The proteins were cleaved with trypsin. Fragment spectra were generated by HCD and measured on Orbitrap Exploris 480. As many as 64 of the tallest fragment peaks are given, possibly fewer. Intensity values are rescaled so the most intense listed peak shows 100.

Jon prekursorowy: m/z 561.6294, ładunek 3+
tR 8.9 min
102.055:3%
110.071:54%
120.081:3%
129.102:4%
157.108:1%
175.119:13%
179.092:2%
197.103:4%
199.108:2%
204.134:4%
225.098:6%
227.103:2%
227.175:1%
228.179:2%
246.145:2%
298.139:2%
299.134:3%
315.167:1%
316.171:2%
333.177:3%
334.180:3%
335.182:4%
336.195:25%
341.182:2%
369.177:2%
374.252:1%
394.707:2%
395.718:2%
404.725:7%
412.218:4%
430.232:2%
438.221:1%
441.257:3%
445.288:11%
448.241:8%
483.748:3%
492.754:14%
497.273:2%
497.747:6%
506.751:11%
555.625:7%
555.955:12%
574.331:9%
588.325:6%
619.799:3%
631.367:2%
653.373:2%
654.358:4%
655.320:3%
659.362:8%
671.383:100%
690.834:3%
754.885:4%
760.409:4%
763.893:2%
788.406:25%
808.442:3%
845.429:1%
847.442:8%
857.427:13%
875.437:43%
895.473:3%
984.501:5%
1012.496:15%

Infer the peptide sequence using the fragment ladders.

Since the precursor at m/z 561.6294 has charge 3+, its neutral mass is 1681.866 Da.

y series, read from the C-terminus, starting from water plus a proton (19.018):
y1 175.119: +156.101 = R
y3 374.252: +199.133 = tentatively A + K, order unknown
y4 445.288: +71.036 = A
y5 574.331: +129.043 = E
y6 671.383: +97.052 = P
y7 808.442: +137.059 = H
y8 895.473: +87.031 = S
From the final y ion to the full peptide (MH+): 787.40 = an unassigned stretch

The b ions, taken from the N-terminus, build up from a proton (1.007):
b? 441.257: +440.250 = an unassigned stretch
b? 588.325: +147.068 = F
b? 659.362: +71.037 = A
b? 788.406: +129.044 = E
b? 875.437: +87.031 = S
b? 1012.496: +137.059 = H

Sequence with mass gaps: <gap 440.250>FAESHPEA<gap 199.133>R.

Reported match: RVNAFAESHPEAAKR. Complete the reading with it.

- RVNA: calculated 440.250, observed 440.250
- AK: calculated 199.132, observed 199.133
Whole peptide: calculated 1681.865 Da, measured 1681.866.

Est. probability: 99%
Fragment matches:
* 102.055 = imm(E)
* 110.071 = imm(H)
* 120.081 = b2-NH3++
* 157.108 = y1-H2O
* 175.119 = y1
* 197.103 = SH-CO internal
* 199.108 = PE-CO internal
* 225.098 = SH internal
* 227.103 = PE internal
* 228.179 = a2
* 298.139 = PEA internal
* 336.195 = y6++
* 369.177 = PEAA internal
* 374.252 = y3
* 394.707 = b7++
* 395.718 = y7-H2O++
* 404.725 = y7++
* 438.221 = b8++
* 441.257 = b4
* 445.288 = y4
* 448.241 = y8++
* 497.273 = PEAAK internal
* 497.747 = b9-H2O++
* 506.751 = b9++
* 555.625 = parent-H2O+++
* 555.955 = parent-NH3+++
* 574.331 = y5
* 588.325 = b5
* 619.799 = b11++
* 631.367 = a6
* 653.373 = y6-H2O
* 654.358 = y6-NH3
* 655.320 = b12++
* 659.362 = b6
* 671.383 = y6
* 690.834 = b13++
* 754.885 = b14++
* 760.409 = a7
* 763.893 = y14++
* 788.406 = b7
* 808.442 = y7
* 847.442 = a8
* 857.427 = b8-H2O
* 875.437 = b8
* 895.473 = y8
* 984.501 = a9
* 1012.496 = b9